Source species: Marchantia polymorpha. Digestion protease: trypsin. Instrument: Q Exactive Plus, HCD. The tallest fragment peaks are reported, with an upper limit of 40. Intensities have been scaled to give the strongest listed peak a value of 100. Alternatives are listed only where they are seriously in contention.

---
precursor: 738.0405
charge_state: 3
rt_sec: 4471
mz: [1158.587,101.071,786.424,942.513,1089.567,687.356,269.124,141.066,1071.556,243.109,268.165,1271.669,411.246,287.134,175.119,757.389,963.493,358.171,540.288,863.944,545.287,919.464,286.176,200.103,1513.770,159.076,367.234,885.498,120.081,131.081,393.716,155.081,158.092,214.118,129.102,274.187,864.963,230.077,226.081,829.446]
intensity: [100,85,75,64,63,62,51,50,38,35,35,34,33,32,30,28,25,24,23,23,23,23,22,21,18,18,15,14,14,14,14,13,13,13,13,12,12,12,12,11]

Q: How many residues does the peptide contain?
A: The peptide is 20 residues long.

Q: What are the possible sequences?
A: GTQAQNVNQLSEGVVFEHVR (firm)

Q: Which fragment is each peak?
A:
101.071 imm(Q)
120.081 imm(F)
131.081 a2
141.066 b2-H2O
158.092 y1-NH3
159.076 b2
175.119 y1
200.103 internal-QA
214.118 internal-NV
243.109 internal-QN
269.124 b3-H2O
274.187 y2
287.134 b3
358.171 b4
393.716 y6(2+)
411.246 y3
540.288 y4
687.356 y5
757.389 y13(2+)
786.424 y6
863.944 y15(2+)
885.498 y7
919.464 y16-NH3(2+)
942.513 y8
963.493 y17(2+)
1071.556 y9
1158.587 y10
1271.669 y11
1513.770 y13